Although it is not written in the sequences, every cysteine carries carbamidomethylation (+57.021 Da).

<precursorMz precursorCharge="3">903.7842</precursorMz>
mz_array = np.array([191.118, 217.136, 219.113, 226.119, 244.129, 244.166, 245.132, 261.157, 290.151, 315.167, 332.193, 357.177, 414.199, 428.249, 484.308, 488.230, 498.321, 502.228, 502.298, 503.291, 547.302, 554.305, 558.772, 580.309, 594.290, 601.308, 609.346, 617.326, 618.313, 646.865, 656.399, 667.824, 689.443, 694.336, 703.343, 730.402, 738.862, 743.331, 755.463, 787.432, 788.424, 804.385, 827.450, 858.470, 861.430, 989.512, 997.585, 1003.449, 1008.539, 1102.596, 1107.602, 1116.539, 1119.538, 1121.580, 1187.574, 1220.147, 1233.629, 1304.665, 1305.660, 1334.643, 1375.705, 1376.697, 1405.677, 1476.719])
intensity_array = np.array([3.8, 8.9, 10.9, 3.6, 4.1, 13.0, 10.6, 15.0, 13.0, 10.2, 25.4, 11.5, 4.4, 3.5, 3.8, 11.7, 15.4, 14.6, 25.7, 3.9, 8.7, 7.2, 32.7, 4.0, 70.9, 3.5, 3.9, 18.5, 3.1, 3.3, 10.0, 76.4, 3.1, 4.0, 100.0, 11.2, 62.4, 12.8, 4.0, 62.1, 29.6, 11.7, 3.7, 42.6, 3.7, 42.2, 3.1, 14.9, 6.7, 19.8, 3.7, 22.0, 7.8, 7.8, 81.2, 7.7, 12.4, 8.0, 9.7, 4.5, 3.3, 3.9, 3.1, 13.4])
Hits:
1) FPDPTANPYLAFAAMLMAGLDGIANK [fairly confident, 85%]
2) PFDPTANPYLAFAAMLMAGLDGIANK [doubtful, 15%]
Two adjacent residues could be the other way round.
Modifications: none
Chemical formula: C124H189N29O35S2
Precursor mass error: -1.3 ppm
Explained intensity: 49%
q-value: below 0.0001
Protein: Glutamine synthetase (glnA, A0A3G8M7X7)
Location: 361-386
Neutral mass: 2708.331 Da
Residues whose order the peaks leave open: F1-P2, D3-N7, P8-Y9, G22-I23, N25-K26
Fragment assignments for the leading candidate: {"191.118": "AF-CO internal", "217.136": "a2", "219.113": "AF internal", "244.129": "y2-NH3", "245.132": "b2", "261.157": "y2", "290.151": "AFA internal", "315.167": "y3-NH3", "332.193": "y3", "357.177": "AGLD internal", "428.249": "y4-NH3", "502.298": "y5", "617.326": "y6", "730.402": "y7", "743.331": "b7", "787.432": "y8", "858.470": "y9", "989.512": "y10", "1003.449": "b9", "1102.596": "y11", "1116.539": "b10", "1187.574": "b11", "1233.629": "y12", "1304.665": "y13", "1305.660": "y13 isotope", "1334.643": "b12", "1375.705": "y14", "1376.697": "y14 isotope", "1405.677": "b13", "1476.719": "b14"}

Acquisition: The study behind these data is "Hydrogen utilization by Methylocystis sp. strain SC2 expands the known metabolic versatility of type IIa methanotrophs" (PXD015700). The sample comes from Methylocystis hydrogenophila. Recorded for this sample: strain: SC2; material: cells. Digestion was done with trypsin. Acquisition was done on Q Exactive.